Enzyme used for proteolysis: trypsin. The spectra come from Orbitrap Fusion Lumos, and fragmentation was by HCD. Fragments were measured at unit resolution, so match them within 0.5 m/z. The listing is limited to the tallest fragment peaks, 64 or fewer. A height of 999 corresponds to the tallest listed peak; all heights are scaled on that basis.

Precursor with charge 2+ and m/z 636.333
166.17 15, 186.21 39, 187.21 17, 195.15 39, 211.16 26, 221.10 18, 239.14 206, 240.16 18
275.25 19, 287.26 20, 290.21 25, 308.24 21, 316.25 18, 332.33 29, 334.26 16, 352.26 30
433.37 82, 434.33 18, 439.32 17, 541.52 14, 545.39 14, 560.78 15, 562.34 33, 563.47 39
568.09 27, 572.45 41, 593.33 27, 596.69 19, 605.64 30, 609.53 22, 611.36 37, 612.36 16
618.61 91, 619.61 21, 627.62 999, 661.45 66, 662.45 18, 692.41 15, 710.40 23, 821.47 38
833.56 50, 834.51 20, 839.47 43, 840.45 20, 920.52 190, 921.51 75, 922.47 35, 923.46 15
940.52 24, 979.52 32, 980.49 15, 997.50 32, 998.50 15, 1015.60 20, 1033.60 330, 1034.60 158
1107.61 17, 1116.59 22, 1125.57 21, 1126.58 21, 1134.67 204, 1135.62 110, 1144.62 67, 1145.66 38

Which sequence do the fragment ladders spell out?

The uncharged mass of the precursor at m/z 636.333 (2+) is 1270.651 Da.

y-ion series, C-terminus onward, starting at 19.018 (water plus a proton):
y2 275.25: +256.23 = maybe K/Q + K/Q
y3 332.33: +57.08 = G
y4 433.37: +101.04 = T
y5 562.34: +128.97 = E
y6 661.45: +99.11 = V
y8 833.56: +172.11 = a gap that fits A + T, or D + G (order open)
y9 920.52: +86.96 = S
y10 1033.60: +113.08 = L/I
y11 1134.67: +101.07 = T
Whole peptide (MH+) minus the last y ion: 136.99 = H

With a proton (1.007) as the starting point, the b ladder from the N-terminus reads:
b2 239.14: +238.13 = a gap that fits H + T (order open)
b3 352.26: +113.12 = L/I
b? 611.36: +259.10 = a gap that fits C + R, or K/Q + M (order open)
b? 710.40: +99.04 = V
b? 839.47: +129.07 = E
b? 940.52: +101.05 = T
b? 997.50: +56.98 = G
b? 1125.57: +128.07 = K/Q
From: last b ion; to: whole peptide (MH+ - H2O); difference: 128.08 = K/Q

That gives HTLS{172.11}VETG(K/Q)(K/Q); these steps do not settle the rest. Mass does not tell L from I, so L stands for either.

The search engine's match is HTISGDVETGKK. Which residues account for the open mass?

172.11 Da is GD, whose residues add up to 172.048.
Peptide mass: 1270.652 Da (calculated).

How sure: 99%
What each peak is: 627.62: p-H2O(2+); 1033.60: y(10); 239.14: b(2); 1134.67: y(11); 920.52: y(9); 1034.60: y(10)+i; 1135.62: y(11)+i; 433.37: y(4); 921.51: y(9)+i; 661.45: y(6); 833.56: y(8); 839.47: b(8); 821.47: b(8)-H2O; 611.36: b(6); 562.34: y(5); 979.52: b(10)-H2O; 997.50: b(10); 352.26: b(3); 332.33: y(3); 593.33: b(6)-H2O; 568.09: y(11)(2+); 211.16: a(2); 940.52: b(9); 710.40: b(7); 1116.59: y(11)-H2O; 1125.57: b(11); 840.45: b(8)+i; 834.51: y(8)+i; 275.25: y(2); 434.33: y(4)+i; 662.45: y(6)+i; 1107.61: b(11)-H2O; 612.36: b(6)+i; 998.50: b(10)+i; 980.49: b(10)-H2O+i; 692.41: b(7)-H2O